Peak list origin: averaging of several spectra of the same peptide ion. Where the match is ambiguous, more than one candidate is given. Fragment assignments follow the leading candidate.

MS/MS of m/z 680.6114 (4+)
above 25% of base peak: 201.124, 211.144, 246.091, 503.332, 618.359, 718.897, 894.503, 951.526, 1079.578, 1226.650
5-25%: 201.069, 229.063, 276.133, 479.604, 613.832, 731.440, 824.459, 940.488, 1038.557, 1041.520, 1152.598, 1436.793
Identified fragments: 503.33 -> y4; 618.36 -> y5; 731.44 -> y6; 894.50 -> y7; 951.53 -> y8; 1079.58 -> y9; 1226.65 -> y10; 613.83 -> y10^2; 1436.79 -> y12; 718.90 -> y12^2; 479.60 -> y12^3; 246.09 -> b2; 1041.52 -> b9; 229.06 -> b2-NH3; 201.12 -> internal SL; 211.14 -> internal PI; 276.13 -> internal FQ
First choice: MNVDTRPINLEPIFQGYIDSLKR [0.99]
Modified residues: none | Molecular formula: C121H195N33O36S | Calculated monoisotopic mass: 2718.4163 Da | Cleavages seen: 10 of 22 | Residues whose order the peaks leave open: M1-N2, V3-N9, L10-E11, P12-I13, S20-R23

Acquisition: Taxon: Homo sapiens. The data were collected using HCD fragmentation.